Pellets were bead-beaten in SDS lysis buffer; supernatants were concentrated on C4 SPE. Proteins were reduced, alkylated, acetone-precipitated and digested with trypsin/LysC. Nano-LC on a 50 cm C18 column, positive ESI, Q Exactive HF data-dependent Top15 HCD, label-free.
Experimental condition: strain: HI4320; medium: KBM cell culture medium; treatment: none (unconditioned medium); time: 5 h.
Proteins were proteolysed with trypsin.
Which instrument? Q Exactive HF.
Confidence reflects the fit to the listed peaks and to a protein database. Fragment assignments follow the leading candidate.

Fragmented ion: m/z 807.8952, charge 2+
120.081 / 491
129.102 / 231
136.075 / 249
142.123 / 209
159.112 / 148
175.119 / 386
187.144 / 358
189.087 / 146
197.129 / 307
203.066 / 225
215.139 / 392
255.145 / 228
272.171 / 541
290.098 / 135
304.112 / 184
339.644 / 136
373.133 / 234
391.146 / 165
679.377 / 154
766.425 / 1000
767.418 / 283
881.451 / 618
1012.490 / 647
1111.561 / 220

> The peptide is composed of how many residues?
Number of residues: 14.

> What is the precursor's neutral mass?
Take the m/z, subtract 1.00728, multiply what remains by 2, and you get 1613.776 Da.

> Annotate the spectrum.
{"175.12": "y1 +R", "272.17": "y2 +P", "766.43": "y6", "881.45": "y7 +N(deam)", "1012.49": "y8 +M", "1111.56": "y9 +V", "215.14": "b2 +IT", "255.15": "y2-NH3", "197.13": "b2-H2O", "187.14": "a2", "189.09": "int. TS", "203.07": "int. SD", "290.10": "int. SDS", "304.11": "int. TSD", "391.15": "int. TSDS", "120.08": "Imm-F"}

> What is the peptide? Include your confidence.
ITSDSVMN(deam)SFFIPR (prob. 0.98)

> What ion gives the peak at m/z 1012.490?
It is y8 at m/z 1012.490: the last 8 residues (MNSFFIPR), charge 1+.

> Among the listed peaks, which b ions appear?
b2.

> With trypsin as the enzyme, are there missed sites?
No missed cleavages.

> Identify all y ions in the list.
y1, y2, y6, y7, y8 and y9.